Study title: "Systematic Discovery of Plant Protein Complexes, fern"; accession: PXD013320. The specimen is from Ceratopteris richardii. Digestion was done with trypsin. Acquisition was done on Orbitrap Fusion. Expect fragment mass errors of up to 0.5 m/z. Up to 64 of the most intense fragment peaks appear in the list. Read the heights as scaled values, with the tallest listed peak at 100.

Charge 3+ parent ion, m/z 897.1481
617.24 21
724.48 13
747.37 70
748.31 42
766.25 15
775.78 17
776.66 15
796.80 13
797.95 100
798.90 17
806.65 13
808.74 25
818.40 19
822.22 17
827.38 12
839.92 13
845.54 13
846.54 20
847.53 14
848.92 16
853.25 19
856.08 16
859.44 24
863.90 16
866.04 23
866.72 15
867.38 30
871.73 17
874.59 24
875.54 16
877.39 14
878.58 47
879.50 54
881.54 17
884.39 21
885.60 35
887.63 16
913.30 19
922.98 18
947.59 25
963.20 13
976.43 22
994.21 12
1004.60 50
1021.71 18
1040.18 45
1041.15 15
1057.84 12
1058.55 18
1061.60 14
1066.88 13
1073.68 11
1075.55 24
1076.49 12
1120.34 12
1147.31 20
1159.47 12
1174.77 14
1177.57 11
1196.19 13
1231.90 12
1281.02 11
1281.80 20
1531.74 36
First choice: LPDATLAYLDKEGQVQTVTVADLTK (prob. 90%)
Calculated monoisotopic mass: 2688.4222 Da
Precursor error: +0.1 ppm
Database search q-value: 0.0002
Protein match: Glutaredoxin-dependent peroxiredoxin (KP509_10G056600, A0A8T2U292)
Protein positions: 78-102
Precursor neutral mass: 2688.422 Da
Annotated peaks:
747.37,y7
846.54,y8
947.59,y9
1075.55,y10
1174.77,y11
866.72,y16++
1004.60,y18++
1040.18,y19++
1147.31,y21++
845.54,b8
1073.68,b10
1058.55,y10-NH3
963.20,b18-H2O++
827.38,b8-H2O or y23+++
748.31,y7 isotope
847.53,y8 isotope
1076.49,y10 isotope